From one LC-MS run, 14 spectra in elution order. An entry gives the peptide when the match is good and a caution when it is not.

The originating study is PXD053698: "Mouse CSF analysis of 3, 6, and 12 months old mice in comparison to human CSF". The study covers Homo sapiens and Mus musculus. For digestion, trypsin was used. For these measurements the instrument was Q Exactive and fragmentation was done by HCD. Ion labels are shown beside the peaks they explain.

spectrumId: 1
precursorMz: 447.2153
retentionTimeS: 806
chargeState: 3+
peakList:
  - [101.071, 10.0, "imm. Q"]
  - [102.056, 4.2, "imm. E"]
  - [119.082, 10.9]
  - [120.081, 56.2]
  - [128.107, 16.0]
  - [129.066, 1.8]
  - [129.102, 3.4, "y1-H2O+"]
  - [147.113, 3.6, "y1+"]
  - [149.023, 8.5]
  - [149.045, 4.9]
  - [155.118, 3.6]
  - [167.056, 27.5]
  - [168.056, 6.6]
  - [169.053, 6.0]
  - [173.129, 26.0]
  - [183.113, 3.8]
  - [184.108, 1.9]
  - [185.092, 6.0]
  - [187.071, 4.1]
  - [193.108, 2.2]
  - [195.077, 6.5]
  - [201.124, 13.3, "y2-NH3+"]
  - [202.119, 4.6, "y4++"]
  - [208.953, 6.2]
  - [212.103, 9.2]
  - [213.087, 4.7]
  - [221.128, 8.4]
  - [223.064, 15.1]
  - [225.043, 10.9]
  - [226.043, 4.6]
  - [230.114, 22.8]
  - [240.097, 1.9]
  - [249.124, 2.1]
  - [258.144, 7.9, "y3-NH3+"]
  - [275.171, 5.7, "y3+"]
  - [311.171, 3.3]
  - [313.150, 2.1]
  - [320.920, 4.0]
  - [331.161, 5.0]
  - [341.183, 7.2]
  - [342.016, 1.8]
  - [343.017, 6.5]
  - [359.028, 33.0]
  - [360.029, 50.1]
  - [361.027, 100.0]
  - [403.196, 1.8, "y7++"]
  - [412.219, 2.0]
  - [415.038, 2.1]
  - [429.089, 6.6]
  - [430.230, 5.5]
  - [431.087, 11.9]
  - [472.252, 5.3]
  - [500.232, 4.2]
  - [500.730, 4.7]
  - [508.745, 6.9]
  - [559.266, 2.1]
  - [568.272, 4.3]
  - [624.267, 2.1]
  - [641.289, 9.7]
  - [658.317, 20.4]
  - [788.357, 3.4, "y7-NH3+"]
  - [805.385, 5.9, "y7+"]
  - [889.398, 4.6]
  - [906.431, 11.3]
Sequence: NKYEC[+57.0215]ELQGAK (0.65) / something else (0.35)

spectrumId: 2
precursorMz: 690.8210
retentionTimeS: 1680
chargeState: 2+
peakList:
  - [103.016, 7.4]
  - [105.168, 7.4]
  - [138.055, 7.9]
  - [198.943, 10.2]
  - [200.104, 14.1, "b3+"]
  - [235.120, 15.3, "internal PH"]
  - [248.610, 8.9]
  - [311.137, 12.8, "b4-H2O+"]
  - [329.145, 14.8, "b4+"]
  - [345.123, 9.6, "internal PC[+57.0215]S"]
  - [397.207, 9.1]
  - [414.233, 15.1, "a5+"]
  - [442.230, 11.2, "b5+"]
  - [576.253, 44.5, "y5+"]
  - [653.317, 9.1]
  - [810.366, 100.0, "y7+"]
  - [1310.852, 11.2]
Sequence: AGAELEPHPC[+57.0215]SGR (0.90)

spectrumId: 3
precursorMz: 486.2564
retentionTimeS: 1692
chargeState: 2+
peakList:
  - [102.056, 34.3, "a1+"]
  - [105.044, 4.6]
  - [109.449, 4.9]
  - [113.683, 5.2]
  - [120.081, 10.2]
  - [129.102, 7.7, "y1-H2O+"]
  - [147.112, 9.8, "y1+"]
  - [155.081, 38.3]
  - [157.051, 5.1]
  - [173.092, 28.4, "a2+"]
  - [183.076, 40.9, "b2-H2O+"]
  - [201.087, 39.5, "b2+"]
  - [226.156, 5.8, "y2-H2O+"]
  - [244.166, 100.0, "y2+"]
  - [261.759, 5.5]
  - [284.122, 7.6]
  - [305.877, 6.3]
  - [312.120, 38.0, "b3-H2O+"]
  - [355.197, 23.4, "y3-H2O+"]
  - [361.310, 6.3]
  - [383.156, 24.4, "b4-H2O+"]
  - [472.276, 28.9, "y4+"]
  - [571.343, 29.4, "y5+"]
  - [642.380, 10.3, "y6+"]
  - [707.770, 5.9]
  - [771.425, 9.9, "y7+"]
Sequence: EAEAVVEPK (0.99)

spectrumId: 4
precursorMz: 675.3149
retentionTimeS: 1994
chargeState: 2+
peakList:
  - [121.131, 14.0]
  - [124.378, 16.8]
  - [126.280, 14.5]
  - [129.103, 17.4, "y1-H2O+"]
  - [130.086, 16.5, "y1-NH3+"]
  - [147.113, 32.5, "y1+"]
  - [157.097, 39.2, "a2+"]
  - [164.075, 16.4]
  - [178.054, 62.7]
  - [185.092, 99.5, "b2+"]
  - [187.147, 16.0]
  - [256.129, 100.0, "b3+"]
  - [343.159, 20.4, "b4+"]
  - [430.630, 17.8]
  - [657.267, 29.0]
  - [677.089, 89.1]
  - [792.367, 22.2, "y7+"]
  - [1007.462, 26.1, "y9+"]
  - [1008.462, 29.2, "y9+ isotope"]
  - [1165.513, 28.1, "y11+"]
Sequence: SPASSQGPMC[+57.0215]TVK (0.90)

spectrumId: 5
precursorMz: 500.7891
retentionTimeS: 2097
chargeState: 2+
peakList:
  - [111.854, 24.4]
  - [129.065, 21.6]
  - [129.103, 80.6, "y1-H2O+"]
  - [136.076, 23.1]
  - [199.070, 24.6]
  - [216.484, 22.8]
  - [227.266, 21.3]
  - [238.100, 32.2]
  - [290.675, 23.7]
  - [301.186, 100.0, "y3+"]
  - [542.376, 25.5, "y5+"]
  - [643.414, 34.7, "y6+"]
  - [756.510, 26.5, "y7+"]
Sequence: EDLTLKPGK (0.99)

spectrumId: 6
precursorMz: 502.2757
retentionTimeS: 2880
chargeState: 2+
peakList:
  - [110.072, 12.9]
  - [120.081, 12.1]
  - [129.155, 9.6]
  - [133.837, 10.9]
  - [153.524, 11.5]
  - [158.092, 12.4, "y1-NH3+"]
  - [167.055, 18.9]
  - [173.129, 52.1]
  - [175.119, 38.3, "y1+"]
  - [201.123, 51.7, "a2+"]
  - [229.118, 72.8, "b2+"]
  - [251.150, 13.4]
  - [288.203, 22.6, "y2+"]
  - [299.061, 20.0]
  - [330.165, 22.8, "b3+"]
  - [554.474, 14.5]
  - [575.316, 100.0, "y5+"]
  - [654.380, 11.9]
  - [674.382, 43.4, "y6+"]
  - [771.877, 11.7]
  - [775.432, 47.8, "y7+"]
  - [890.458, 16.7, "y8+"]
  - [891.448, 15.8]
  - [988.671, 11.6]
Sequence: IDTVGTEIR (0.99)

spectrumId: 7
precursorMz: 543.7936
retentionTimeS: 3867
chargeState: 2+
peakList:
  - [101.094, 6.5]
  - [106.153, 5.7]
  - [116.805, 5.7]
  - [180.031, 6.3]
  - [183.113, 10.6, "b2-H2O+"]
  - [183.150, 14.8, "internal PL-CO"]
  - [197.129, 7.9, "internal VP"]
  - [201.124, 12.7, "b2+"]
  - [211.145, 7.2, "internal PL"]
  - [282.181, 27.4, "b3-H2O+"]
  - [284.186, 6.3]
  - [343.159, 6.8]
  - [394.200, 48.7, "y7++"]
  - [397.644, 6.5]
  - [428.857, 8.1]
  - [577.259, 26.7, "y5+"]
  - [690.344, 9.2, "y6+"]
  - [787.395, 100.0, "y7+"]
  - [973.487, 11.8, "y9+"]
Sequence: ISVPLGSEER (0.99)

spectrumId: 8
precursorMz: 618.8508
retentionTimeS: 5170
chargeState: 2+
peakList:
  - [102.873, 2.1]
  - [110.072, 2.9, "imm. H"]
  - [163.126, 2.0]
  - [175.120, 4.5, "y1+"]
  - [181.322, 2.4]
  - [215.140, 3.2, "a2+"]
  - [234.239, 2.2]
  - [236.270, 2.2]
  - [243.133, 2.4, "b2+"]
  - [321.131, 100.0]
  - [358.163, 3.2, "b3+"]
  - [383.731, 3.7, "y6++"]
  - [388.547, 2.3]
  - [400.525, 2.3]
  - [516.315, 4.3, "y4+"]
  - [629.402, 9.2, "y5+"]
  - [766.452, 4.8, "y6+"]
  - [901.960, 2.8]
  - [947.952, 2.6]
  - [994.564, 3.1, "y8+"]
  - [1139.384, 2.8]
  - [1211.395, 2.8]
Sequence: IEDIHLLVER (0.50) / IEDLHLLVER (0.50)
I/L variants: identical fragment masses.

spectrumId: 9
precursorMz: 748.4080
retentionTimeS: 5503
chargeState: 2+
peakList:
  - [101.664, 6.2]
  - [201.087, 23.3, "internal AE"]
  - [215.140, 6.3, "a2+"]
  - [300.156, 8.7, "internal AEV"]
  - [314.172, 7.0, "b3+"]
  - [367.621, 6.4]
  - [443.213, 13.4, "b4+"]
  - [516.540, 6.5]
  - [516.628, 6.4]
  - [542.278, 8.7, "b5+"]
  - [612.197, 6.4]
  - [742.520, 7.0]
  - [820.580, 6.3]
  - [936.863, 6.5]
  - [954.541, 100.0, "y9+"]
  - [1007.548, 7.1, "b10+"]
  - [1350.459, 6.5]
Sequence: ELAEVPASIPVNTR (0.90)

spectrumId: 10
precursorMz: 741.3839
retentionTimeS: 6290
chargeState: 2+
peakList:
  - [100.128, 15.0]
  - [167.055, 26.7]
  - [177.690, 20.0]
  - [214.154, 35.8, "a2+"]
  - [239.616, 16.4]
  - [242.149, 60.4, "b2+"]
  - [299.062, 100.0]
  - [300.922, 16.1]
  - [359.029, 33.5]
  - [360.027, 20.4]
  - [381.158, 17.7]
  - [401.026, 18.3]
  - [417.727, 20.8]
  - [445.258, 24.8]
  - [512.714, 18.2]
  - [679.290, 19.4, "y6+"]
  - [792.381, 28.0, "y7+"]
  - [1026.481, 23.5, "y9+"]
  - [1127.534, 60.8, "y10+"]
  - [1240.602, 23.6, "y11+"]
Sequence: QLITSFLDSSQSR (0.90)

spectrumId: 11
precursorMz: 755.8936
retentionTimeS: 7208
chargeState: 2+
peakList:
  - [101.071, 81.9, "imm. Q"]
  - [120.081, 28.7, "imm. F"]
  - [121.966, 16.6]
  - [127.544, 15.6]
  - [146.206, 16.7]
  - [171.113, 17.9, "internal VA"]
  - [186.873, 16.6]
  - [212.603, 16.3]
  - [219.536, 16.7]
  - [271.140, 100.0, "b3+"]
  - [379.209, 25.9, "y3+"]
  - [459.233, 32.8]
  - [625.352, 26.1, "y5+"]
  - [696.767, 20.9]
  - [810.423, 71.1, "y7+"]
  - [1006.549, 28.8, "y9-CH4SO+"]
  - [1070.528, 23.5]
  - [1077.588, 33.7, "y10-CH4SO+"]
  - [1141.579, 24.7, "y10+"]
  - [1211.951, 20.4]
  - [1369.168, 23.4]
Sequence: AAQVAM[+15.9949]IANFVGFR (0.90)

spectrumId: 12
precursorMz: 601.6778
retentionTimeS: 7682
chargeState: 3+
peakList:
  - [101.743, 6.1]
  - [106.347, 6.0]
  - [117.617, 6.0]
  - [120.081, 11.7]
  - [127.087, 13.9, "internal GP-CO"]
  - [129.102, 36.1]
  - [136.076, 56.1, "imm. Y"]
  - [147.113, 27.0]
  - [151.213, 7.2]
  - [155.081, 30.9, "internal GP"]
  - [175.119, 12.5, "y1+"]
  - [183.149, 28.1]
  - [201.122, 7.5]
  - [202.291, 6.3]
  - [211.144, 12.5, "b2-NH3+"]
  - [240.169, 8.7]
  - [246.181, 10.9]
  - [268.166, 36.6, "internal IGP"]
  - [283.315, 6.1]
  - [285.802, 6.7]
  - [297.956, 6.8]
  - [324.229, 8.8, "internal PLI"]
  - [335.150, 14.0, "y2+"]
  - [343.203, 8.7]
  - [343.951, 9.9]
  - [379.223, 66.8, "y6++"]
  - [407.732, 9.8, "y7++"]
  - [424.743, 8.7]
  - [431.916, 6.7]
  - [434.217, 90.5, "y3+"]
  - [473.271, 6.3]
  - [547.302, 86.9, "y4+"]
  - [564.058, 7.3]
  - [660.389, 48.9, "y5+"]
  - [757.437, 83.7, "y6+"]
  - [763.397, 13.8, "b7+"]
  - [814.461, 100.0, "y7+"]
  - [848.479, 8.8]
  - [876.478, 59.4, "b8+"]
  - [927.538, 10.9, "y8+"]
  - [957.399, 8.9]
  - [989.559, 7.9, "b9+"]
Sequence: VKDLYSGLIGPLIVC[+57.0215]R (0.99)

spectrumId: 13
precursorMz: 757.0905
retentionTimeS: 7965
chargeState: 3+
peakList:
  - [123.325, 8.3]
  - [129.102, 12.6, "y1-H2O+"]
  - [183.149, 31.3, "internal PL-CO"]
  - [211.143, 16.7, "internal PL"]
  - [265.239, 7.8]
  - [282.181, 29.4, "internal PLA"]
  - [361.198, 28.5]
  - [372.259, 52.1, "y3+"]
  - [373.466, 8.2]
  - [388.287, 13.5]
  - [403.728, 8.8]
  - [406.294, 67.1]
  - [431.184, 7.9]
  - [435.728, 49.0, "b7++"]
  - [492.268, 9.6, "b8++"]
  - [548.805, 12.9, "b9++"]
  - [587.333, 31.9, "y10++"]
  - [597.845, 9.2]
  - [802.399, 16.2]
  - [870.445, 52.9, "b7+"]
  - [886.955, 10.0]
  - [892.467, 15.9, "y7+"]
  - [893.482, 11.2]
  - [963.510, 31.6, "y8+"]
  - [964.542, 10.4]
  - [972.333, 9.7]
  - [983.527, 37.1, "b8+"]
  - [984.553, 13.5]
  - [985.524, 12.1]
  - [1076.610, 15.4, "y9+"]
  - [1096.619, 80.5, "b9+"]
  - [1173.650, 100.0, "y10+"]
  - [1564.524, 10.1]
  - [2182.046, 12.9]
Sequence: M[+15.9949]LRPLNELLPLAYIEDPKK (0.90)

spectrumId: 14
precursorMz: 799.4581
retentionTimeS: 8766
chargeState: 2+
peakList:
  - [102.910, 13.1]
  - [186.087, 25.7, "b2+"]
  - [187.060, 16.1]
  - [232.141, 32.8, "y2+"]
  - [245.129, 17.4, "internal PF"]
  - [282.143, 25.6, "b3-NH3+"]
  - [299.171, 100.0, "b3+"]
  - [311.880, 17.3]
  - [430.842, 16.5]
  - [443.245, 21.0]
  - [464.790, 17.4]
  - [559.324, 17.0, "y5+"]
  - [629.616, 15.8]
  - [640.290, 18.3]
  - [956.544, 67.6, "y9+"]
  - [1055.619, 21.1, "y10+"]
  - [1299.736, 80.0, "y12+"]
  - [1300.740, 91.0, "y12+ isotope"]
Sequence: QGIPFVGQVLLVDGR (0.90)